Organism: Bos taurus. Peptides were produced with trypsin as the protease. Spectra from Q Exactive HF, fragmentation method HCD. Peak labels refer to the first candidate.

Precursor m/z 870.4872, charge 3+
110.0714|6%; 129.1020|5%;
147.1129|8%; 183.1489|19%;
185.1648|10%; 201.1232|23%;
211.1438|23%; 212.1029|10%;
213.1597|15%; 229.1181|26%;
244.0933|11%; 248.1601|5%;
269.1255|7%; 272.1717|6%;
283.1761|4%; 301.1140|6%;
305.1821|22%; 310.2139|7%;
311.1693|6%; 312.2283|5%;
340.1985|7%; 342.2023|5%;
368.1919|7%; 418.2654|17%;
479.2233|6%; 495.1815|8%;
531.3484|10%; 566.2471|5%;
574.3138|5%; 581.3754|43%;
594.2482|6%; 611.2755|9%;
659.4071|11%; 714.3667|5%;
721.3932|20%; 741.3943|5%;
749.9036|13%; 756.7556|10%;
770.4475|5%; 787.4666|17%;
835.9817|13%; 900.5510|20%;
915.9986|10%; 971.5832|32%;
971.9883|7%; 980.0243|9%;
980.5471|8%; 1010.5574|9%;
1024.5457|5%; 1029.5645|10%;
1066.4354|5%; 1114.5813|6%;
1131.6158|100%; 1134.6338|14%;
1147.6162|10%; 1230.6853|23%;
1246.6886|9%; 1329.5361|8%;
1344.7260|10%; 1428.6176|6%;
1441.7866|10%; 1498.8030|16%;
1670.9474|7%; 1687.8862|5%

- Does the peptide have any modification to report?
  Yes, it bears carbamidomethylation on C8.

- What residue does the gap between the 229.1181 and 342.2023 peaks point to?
  Here the gap is 113.0842, a match for leucine or isoleucine (L/I) with its residue mass of 113.0841.

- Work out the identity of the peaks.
  272.1717  y(2) +PR
581.3754  y(5) +PLV
1010.5574  y(9)
1147.6162  y(10) +H
574.3138  y(10) 2+
1246.6886  y(11) +V
1670.9474  y(15)
835.9817  y(15) 2+
915.9986  y(16) 2+ +C[+57.0215]
980.0243  y(17) 2+ +Q
1029.5645  y(18) 2+ +V
1134.6338  y(20) 2+ +PL
756.7556  y(20) 3+
229.1181  b(2) +DL
342.2023  b(3) +L
201.1232  a(2)
310.2139  internal-PLV
110.0714  immonium H

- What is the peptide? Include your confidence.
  {"DLLPLVQC[+57.0215]PTLIVHGEKDPLVPR": "firm"}
Likely interfering peptide: DQGPNVC[+57.0215]ALQQILGTK, charge 2, m/z 871.45; its peaks: y(1) 147.1129, b(2) 244.0933, y(2) 248.1601, b(3) 301.1140, y(3) 305.1821, y(4) 418.2654, y(5) 531.3484, b(6) 611.2755, y(6) 659.4071, y(7) 787.4666, y(8) 900.5510, y(9) 971.5832, y(10) 1131.6158, y(11) 1230.6853, y(12) 1344.7260, y(13) 1441.7866, y(14) 1498.8030